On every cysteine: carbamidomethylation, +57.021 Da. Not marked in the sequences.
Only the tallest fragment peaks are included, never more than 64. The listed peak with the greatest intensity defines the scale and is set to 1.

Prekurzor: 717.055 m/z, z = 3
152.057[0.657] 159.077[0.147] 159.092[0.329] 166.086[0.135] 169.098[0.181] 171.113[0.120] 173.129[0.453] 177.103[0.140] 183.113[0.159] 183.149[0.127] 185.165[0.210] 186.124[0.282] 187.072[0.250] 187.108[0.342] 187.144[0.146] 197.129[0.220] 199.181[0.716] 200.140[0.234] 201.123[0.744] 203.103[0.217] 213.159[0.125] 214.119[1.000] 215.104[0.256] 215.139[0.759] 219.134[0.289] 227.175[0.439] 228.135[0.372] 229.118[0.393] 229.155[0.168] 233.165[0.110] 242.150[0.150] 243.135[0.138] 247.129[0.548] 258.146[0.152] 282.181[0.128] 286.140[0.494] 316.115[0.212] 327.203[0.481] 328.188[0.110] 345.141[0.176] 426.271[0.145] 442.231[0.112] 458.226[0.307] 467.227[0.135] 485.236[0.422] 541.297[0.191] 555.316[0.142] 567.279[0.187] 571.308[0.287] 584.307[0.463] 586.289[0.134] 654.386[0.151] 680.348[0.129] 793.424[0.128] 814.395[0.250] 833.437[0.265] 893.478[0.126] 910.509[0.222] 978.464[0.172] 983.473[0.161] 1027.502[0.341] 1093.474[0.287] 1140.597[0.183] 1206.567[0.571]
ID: VNIVDLQQVINVDLTHIES (99%)
Modified residues: none
Monoisotopic mass: 2148.1426 Da
Cleavages seen: 11 of 18
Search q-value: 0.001
From protein: E3 UFM1-protein ligase 1 (Ufl1, Q8CCJ3)
Species: Mus musculus
Cleavage: one end was not made by the enzyme
Peaks accounted for:
152.057[0.657] [n/a] 159.077[0.147] [n/a] 159.092[0.329] [n/a] 166.086[0.135] [n/a] 169.098[0.181] [n/a] 171.113[0.120] [n/a] 173.129[0.453] [n/a] 177.103[0.140] [n/a] 183.113[0.159] [n/a] 183.149[0.127] [n/a] 185.165[0.210] [n/a] 186.124[0.282] [a2] 187.072[0.250] [n/a] 187.108[0.342] [n/a] 187.144[0.146] [n/a] 197.129[0.220] [n/a] 199.181[0.716] [n/a] 200.140[0.234] [n/a] 201.123[0.744] [n/a] 203.103[0.217] [n/a] 213.159[0.125] [n/a] 214.119[1.000] [b2] 215.104[0.256] [n/a] 215.139[0.759] [n/a] 219.134[0.289] [n/a] 227.175[0.439] [n/a] 228.135[0.372] [n/a] 229.118[0.393] [n/a] 229.155[0.168] [n/a] 233.165[0.110] [n/a] 242.150[0.150] [n/a] 243.135[0.138] [n/a] 247.129[0.548] [n/a] 258.146[0.152] [n/a] 282.181[0.128] [n/a] 286.140[0.494] [n/a] 316.115[0.212] [n/a] 327.203[0.481] [b3] 328.188[0.110] [internal-IVD] 345.141[0.176] [n/a] 426.271[0.145] [b4] 442.231[0.112] [internal-NIVD] 458.226[0.307] [n/a] 467.227[0.135] [y4-H2O] 485.236[0.422] [y4] 541.297[0.191] [b5] 555.316[0.142] [n/a] 567.279[0.187] [n/a] 571.308[0.287] [n/a] 584.307[0.463] [n/a] 586.289[0.134] [y5] 654.386[0.151] [b6] 680.348[0.129] [n/a] 793.424[0.128] [n/a] 814.395[0.250] [y7] 833.437[0.265] [n/a] 893.478[0.126] [b8-NH3] 910.509[0.222] [b8] 978.464[0.172] [n/a] 983.473[0.161] [n/a] 1027.502[0.341] [y9] 1093.474[0.287] [n/a] 1140.597[0.183] [y10] 1206.567[0.571] [n/a]

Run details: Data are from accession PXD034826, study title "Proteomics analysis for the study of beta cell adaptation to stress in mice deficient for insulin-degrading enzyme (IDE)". Taxonomy: Mus musculus. The sample: strain: NOD; material: pancreatic islets. Digestion: trypsin. Data acquired on timsTOF. Fragment peaks have been charge-reduced to 1+ wherever their charge could be determined.